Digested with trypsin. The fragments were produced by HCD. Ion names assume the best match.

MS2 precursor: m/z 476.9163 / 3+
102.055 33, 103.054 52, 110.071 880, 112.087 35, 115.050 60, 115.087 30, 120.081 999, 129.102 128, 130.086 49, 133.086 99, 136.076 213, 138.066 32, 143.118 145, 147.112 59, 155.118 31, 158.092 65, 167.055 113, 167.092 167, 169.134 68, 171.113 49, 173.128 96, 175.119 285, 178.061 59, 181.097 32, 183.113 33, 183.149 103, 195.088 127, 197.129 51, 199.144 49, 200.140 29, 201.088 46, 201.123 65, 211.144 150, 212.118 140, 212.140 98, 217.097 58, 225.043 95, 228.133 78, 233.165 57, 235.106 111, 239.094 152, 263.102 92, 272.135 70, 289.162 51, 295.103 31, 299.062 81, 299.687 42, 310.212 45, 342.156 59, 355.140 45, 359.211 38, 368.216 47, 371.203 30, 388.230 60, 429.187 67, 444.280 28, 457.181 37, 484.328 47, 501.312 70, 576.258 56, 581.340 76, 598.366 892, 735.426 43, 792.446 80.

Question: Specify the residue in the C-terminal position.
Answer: The residue is arginine (R).

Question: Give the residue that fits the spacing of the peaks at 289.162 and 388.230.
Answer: Delta = 99.068; match: valine (V) (residue mass 99.068).

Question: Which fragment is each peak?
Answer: H immonium = 110.07; R-NH3 immonium = 112.09; b2 = 115.05; F immonium = 120.08; internal-GL-CO = 143.12; y1-NH3 = 158.09; internal-GH-CO = 167.09; internal-GL = 171.11; y1 = 175.12; internal-PL-CO = 183.15; internal-GH = 195.09; a3 = 200.14; internal-PL = 211.14; b3 = 228.13; internal-FD-CO = 235.11; internal-FD = 263.10; y2-NH3 = 272.14; y2 = 289.16; y5(2+) = 299.69; internal-PLV = 310.21; internal-FGH = 342.16; y6(2+) = 368.22; y3-NH3 = 371.20; y3 = 388.23; internal-DFGH = 457.18; y4 = 501.31; y5-NH3 = 581.34; y5 = 598.37; y6 = 735.43; y7 = 792.45

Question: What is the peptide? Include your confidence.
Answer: GGLFDFGHPLVNR
Assignment confidence: very strong